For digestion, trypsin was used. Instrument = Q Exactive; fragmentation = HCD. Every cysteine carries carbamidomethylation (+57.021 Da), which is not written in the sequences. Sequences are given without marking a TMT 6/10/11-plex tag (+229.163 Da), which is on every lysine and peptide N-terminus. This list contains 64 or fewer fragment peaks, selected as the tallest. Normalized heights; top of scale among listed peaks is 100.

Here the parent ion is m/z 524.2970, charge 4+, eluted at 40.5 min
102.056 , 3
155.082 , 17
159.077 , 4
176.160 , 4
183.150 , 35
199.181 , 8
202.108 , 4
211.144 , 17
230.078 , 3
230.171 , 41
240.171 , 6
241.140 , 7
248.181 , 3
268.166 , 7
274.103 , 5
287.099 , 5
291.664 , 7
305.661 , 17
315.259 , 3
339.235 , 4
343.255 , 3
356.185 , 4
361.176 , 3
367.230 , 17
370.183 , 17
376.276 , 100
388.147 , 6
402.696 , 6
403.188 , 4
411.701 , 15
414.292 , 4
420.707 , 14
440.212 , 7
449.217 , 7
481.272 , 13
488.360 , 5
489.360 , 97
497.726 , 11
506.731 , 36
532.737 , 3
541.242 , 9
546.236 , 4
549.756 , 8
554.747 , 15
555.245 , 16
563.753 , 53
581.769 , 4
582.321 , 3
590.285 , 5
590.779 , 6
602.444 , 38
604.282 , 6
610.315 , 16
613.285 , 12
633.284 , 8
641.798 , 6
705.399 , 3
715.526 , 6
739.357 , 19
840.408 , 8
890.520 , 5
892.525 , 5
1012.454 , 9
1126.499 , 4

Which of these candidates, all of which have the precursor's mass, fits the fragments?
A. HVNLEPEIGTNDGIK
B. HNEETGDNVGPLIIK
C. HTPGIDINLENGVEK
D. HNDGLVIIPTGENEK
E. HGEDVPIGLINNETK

Best fit: B
Match counts for b and y ions: 3 for A, 20 for B, 2 for C, 4 for D and 2 for E.

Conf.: high
Annotation: 102.056: imm(E), 155.082: int(GP), 159.077: int(TG), 183.150: int(PL-CO), 211.144: int(PL), 230.078: int(DN), 230.171: tag ion, 241.140: b2 2+, 268.166: int(GPL), 274.103: int(TGD), 287.099: int(GDN), 305.661: b3 2+, 339.235: a1, 361.176: b4-H2O 2+, 367.230: b1, 370.183: b4 2+, 376.276: y1, 388.147: int(TGDN), 411.701: b5-H2O 2+, 420.707: b5 2+, 440.212: b6-H2O 2+, 449.217: b6 2+, 481.272: b2, 489.360: y2, 497.726: b7-H2O 2+, 506.731: b7 2+, 554.747: b8-H2O 2+, 555.245: b8-NH3 2+, 563.753: b8 2+, 582.321: a3, 602.444: y3, 604.282: b9-H2O 2+, 610.315: b3, 613.285: b9 2+, 633.284: b10-NH3 2+, 641.798: b10 2+, 715.526: y4, 739.357: b4, 840.408: b5, 1012.454: b7, 1126.499: b8